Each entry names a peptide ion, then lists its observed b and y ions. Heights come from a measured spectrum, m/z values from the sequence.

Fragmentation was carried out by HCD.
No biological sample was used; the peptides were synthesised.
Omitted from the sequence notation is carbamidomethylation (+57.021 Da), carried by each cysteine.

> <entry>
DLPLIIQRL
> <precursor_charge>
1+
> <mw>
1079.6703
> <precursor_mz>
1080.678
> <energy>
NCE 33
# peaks
229.118, 3 b2+
288.203, 3 y2+
326.171, 19 b3+
416.262, 4 y3+
439.255, 26 b4+
529.346, 4 y4+
552.339, 17 b5+
642.430, 2 y5+
665.423, 5 b6+
755.514, 1 y6+
793.482, 1 b7+
852.567, 29 y7+
949.583, 9 b8+
965.651, 100 y8+
//

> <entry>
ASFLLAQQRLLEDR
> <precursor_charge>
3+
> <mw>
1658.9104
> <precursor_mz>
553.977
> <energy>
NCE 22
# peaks
159.076, 7 b2+
175.119, 2 y1+
290.146, 1 y2+
306.145, 10 b3+
401.233, 3 y6++
419.229, 9 b4+
465.262, 5 y7++
508.288, 3 b9++
529.291, 14 y8++
532.313, 5 b5+
564.810, 67 y9++
603.350, 1 b6+
621.352, 100 y10++
645.357, 2 y5+
677.894, 58 y11++
731.409, 1 b7+
743.407, 1 b13++
751.428, 40 y12++
794.944, 7 y13++
859.467, 1 b8+
1015.568, 1 b9+
//

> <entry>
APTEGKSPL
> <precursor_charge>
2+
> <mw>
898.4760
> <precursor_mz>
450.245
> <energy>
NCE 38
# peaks
132.102, 2 y1+
169.097, 30 b2+
229.155, 100 y2+
270.145, 5 b3+
316.187, 32 y3+
336.172, 1 b7++
399.187, 2 b4+
414.727, 19 y8++
444.282, 4 y4+
456.209, 1 b5+
501.303, 17 y5+
584.304, 2 b6+
630.346, 10 y6+
671.336, 3 b7+
731.393, 17 y7+
828.446, 1 y8+
//

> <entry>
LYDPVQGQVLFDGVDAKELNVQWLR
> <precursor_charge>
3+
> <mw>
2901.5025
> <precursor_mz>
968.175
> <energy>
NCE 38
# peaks
175.119, 49 y1+
277.155, 30 b2+
288.203, 17 y2+
392.182, 43 b3+
474.282, 29 y3+
489.234, 9 b4+
588.303, 6 b5+
593.341, 12 y9++
602.341, 44 y4+
628.859, 7 y10++
686.373, 8 y11++
701.409, 28 y5+
716.361, 4 b6+
735.907, 3 y12++
764.418, 17 y13++
815.452, 59 y6+
821.931, 9 y14++
895.465, 19 y15++
901.441, 3 b8+
928.536, 74 y7+
952.007, 20 y16++
1001.541, 12 y17++
1057.579, 100 y8+
1065.571, 4 y18++
1094.081, 9 y19++
1185.674, 47 y9+
1256.711, 83 y10+
1371.738, 68 y11+
1470.806, 14 y12+
1527.828, 66 y13+
1642.855, 41 y14+
1789.923, 28 y15+
1903.007, 12 y16+
//

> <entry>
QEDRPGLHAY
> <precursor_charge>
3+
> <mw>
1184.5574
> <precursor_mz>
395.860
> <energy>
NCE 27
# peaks
182.081, 70 y1+
253.118, 44 y2+
258.108, 2 b2+
265.122, 2 b4++
329.171, 37 y6++
398.701, 2 b7++
407.222, 48 y7++
464.735, 100 y8++
467.230, 15 b8++
502.749, 34 b9++
529.257, 36 y9++
560.283, 29 y5+
657.336, 44 y6+
683.311, 2 b6+
796.395, 14 b7+
//